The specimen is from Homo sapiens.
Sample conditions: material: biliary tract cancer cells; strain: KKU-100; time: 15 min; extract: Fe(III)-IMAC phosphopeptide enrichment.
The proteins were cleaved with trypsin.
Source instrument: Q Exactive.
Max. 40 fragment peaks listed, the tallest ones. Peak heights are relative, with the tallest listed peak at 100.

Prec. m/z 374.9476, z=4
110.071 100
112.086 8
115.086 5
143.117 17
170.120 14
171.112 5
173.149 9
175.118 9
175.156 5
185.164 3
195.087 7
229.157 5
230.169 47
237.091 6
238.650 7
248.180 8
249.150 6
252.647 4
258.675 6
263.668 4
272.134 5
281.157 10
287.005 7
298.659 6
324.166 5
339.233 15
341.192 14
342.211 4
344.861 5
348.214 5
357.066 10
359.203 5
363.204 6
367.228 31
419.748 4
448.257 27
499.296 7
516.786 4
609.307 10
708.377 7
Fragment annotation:
110.071 → immonium H
112.086 → immonium R-NH3
143.117 → internal GL-CO
171.112 → internal GL
175.118 → y1+
195.087 → internal HG
230.169 → whole tag
249.150 → y4-H3PO4++
252.647 → b2++
281.157 → b3++
339.233 → a1+
341.192 → y3-H3PO4+
363.204 → y6-H3PO4++
367.228 → b1+
419.748 → y7-H3PO4++
448.257 → y8-H3PO4++
516.786 → y9-H3PO4++
Leading candidate: (tmt)-HHGLVERPS(ph)R (0.99)
Mods: a TMT 6/10/11-plex tag on the N-terminus and phosphorylation on S9
Theoretical neutral mass: 1495.7612 Da
Bond coverage: 4 of 9
Taxon: Homo sapiens
Precursor neutral mass: 1495.761 Da
Residues the ladder does not order: L4-S9